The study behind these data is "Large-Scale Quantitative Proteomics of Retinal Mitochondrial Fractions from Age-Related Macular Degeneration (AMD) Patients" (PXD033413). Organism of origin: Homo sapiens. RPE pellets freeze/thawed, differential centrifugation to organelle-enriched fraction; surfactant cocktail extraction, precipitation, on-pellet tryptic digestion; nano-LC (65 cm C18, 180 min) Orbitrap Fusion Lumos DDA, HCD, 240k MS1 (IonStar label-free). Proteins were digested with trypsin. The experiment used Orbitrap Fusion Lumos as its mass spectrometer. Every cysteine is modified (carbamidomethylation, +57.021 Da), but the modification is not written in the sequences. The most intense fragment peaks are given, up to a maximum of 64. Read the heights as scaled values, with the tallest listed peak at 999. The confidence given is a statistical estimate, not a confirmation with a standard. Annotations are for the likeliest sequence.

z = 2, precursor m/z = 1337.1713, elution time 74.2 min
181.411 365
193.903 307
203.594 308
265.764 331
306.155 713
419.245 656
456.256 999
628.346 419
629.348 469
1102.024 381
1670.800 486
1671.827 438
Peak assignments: {"b3": 306.155, "b4": 419.245, "y4": 456.256, "y6": 628.346, "y16": 1670.800}
First choice: PAHLLQDDISSSYTTTTTITAPPSR
P(correct): 0.60
Runners-up: other, probability 0.40
Observed mass: 2672.328 Da